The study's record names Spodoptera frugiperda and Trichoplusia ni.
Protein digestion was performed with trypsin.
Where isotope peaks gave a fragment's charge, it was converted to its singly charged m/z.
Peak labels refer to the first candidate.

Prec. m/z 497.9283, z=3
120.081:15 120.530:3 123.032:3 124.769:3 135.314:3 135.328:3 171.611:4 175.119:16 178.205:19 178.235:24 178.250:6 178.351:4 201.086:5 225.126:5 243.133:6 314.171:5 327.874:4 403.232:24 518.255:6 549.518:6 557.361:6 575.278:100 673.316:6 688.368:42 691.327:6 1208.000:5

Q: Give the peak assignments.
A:
m/z 175.119: y1 +R
m/z 403.232: y3 +ID
m/z 518.255: y4 +D
m/z 575.278: y5 +G
m/z 688.368: y6 +L
m/z 691.327: b6
m/z 673.316: b6-H2O
m/z 201.086: AE internal
m/z 225.126: EL-H2O internal
m/z 243.133: EL internal
m/z 314.171: AEL internal
m/z 120.081: imm. F

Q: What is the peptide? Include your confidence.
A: FAELETLLGDIDR (firm, 99%)

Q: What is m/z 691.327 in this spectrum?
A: The annotation at m/z 691.327 is b6, which stands for the first 6 residues (FAELET), charge 1+.

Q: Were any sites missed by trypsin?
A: No, none.